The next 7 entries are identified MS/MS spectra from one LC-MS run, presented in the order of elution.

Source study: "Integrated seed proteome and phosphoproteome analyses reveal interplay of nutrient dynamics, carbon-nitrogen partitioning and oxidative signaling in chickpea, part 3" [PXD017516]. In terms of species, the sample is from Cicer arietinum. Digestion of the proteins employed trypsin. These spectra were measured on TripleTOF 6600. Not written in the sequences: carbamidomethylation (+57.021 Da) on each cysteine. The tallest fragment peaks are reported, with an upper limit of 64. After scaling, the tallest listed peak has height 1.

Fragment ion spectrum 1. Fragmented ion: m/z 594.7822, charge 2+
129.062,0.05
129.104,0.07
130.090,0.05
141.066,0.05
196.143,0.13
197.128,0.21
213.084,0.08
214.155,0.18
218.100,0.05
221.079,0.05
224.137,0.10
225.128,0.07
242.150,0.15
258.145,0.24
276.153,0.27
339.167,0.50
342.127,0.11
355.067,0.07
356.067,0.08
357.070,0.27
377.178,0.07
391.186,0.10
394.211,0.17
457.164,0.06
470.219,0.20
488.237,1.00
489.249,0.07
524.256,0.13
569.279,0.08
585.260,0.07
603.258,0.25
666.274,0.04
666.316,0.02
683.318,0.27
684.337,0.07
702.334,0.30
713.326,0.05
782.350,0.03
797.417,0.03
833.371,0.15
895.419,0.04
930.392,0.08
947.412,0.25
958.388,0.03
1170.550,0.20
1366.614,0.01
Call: QLNMVDPDEK (99%)
Formula: C49H81N13O19S
Mass error: +0.5 ppm
Precursor neutral mass: 1187.550 Da
Annotation:
129.104	y1-H2O
214.155	a2
224.137	b2-H2O
225.128	b2-NH3
242.150	b2
258.145	y2-H2O
276.153	y2
339.167	b3-NH3
342.127	PDE internal
391.186	y3
470.219	y4-H2O
488.237	y4
569.279	b5-NH3
585.260	y5-H2O
603.258	y5
683.318	b6-H2O
702.334	y6
833.371	y7
930.392	y8-NH3
947.412	y8

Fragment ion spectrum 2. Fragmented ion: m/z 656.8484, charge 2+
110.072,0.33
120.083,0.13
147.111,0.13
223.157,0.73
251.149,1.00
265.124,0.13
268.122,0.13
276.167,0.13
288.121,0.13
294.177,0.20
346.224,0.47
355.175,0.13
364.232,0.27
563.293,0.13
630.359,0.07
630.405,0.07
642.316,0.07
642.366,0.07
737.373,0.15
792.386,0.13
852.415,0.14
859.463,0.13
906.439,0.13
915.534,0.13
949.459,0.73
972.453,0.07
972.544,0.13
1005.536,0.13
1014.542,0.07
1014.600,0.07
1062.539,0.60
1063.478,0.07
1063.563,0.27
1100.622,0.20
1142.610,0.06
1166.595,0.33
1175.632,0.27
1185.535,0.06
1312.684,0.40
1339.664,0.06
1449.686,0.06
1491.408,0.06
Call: HLLPDSENIFK (99%)
Formula: C60H93N15O18
Mass error: -0.0 ppm
Precursor neutral mass: 1311.682 Da
Annotation:
110.072	imm(H)
120.083	imm(F)
147.111	y1
223.157	a2
251.149	b2
294.177	y2
346.224	b3-H2O
364.232	b3
737.373	y6
792.386	b7
852.415	y7
906.439	b8
949.459	y8
1062.539	y9
1166.595	b10
1175.632	y10
1312.684	p

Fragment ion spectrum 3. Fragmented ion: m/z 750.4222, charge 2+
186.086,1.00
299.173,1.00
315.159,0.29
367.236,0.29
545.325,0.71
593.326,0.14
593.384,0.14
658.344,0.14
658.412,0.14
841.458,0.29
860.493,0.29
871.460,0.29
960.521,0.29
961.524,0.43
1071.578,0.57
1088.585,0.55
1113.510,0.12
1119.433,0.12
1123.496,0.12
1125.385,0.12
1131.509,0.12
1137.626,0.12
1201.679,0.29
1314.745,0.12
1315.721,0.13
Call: ANLIQTSNIIVDAK (90%)
Formula: C65H114N18O22
Mass error: -3.8 ppm
Precursor neutral mass: 1498.830 Da
Annotation:
186.086	b2
299.173	b3
315.159	y3-H2O
545.325	y5
658.412	y6
841.458	y8-H2O
960.521	y9
1071.578	y10-NH3
1088.585	y10
1201.679	y11
1314.745	y12

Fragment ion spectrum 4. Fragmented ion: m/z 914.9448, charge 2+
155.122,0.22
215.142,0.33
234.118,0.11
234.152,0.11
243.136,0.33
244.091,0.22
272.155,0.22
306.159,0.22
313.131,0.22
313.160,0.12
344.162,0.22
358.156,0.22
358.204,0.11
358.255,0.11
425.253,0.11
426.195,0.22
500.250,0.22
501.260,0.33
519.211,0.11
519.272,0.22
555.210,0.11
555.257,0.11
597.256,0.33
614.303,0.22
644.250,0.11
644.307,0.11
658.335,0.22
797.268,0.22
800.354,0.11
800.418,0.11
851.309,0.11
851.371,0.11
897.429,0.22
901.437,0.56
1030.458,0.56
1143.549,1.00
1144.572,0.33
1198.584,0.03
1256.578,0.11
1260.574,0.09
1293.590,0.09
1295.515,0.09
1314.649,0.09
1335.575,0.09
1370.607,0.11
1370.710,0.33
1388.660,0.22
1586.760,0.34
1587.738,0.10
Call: IESEGGLIETWNPNNR (90%)
Formula: C78H121N23O28
Mass error: -0.1 ppm
Precursor neutral mass: 1827.875 Da
Annotation:
215.142	a2
243.136	b2
500.250	y4
614.303	y5
901.437	y7
1030.458	y8
1143.549	y9
1586.760	y14

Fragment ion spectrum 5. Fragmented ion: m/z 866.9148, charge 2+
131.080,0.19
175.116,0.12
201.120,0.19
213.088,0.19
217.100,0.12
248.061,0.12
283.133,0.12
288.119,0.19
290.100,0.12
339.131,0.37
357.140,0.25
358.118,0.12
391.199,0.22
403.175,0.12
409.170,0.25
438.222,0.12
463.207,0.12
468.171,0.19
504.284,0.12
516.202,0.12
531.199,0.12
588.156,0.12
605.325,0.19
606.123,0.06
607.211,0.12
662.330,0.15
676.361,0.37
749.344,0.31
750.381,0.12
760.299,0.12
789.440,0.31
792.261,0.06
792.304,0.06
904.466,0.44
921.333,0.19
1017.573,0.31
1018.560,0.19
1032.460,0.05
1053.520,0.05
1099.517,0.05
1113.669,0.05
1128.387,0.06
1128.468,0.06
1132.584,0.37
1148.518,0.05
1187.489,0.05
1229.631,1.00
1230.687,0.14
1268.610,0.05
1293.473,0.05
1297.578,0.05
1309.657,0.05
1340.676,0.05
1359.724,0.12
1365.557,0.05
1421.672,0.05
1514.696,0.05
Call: ESGTEPDIDLATITDR (99%)
Formula: C71H117N19O31
Mass error: -0.7 ppm
Precursor neutral mass: 1731.815 Da
Annotation:
175.116	y1
213.088	PD internal
288.119	GTE internal
357.140	b4-H2O
391.199	y3
504.284	y4
605.325	y5
676.361	y6
789.440	y7
904.466	y8
1017.573	y9
1132.584	y10
1229.631	y11
1340.676	y12-H2O

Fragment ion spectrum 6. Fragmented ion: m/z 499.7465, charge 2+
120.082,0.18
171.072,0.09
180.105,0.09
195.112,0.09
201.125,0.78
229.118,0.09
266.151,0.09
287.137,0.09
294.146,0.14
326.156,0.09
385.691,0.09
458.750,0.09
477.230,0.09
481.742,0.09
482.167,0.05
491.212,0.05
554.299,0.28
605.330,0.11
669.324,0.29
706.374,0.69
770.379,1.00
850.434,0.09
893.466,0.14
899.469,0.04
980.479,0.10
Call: DLTDFLM[Oxidation]K (98%)
Formula: C44H71N9O15S
Mass error: -0.6 ppm
Precursor neutral mass: 997.478 Da
Annotation:
120.082	imm(F)
201.125	a2
229.118	b2
294.146	y2
326.156	y5-H2O++
385.691	y6++
477.230	LTDF internal
554.299	y4
605.330	y5-CH4SO
669.324	y5
706.374	y6-CH4SO
770.379	y6

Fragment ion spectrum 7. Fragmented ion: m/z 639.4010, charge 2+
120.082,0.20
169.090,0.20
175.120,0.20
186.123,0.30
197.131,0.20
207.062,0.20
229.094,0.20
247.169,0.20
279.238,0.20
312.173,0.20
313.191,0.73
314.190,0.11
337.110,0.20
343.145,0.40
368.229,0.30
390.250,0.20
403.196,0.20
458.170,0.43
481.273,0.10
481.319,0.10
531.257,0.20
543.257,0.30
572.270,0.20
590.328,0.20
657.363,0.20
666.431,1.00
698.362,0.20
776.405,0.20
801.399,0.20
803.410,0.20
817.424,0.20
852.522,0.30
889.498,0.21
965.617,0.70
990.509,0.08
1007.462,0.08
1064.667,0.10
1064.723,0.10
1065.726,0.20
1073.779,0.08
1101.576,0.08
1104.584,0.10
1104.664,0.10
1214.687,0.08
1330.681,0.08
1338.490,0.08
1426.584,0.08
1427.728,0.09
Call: NVVISVPLPALR (90%)
Formula: C59H104N16O15
Mass error: +0.6 ppm
Precursor neutral mass: 1276.787 Da
Annotation:
175.120	y1
186.123	a2
313.191	b3
666.431	y6
852.522	y8
965.617	y9
1064.667	y10